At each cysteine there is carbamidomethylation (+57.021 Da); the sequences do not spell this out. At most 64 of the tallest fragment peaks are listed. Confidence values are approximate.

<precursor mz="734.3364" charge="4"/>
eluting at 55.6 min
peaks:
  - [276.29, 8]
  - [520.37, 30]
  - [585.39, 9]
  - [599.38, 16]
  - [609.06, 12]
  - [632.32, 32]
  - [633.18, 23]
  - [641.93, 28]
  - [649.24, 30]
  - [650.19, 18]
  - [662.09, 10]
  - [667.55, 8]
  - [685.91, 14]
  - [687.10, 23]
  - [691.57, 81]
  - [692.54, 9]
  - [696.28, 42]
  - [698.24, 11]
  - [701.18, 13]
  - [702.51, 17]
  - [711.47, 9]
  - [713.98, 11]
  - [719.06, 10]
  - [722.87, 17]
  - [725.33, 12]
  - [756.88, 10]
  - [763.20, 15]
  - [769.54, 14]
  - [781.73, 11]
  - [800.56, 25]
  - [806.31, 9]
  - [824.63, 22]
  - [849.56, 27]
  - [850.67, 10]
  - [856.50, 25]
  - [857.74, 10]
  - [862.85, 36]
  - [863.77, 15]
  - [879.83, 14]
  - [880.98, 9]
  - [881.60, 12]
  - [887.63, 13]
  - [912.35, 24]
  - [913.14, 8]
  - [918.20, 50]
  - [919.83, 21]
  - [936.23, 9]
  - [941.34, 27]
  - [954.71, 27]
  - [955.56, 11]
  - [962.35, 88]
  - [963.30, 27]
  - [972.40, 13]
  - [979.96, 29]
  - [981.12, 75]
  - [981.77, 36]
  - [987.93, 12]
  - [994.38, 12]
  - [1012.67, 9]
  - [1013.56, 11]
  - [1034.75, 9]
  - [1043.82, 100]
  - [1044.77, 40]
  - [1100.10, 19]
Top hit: LADDDVADVLPPEHGQLVYLSEDETR, carrying a calcium ion in place of two protons (+37.947 Da) at an undetermined site
P(correct): 40%
Other contenders: -
Explained peaks:
m/z 276.29: y2
m/z 520.37: y4
m/z 649.24: y5
m/z 849.56: y7
m/z 1012.67: y8
m/z 954.71: y16^2
m/z 962.35: b18^2
m/z 1043.82: b19^2
m/z 1100.10: b20^2
m/z 1034.75: b19-H2O^2
m/z 850.67: y7 13C

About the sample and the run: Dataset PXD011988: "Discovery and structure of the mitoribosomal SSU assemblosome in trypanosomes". Species sampled: Trypanosoma brucei brucei TREU927. Affinity-purified small subunit assembly intermediate of the Trypanosoma brucei mitochondrial ribosome was analysed by LC-MS/MS to inventory mitoribosomal proteins and maturation factors. The inventory supported a cryo-EM structure. No comparison groups are designed. Sample conditions: strain: TREU927; material: affinity-purified mitoribosomal small subunit assembly intermediate. Proteins were proteolysed with trypsin. Mass spectrometer: LTQ Orbitrap Elite. MS2 resolution: low (0.5 m/z tolerance).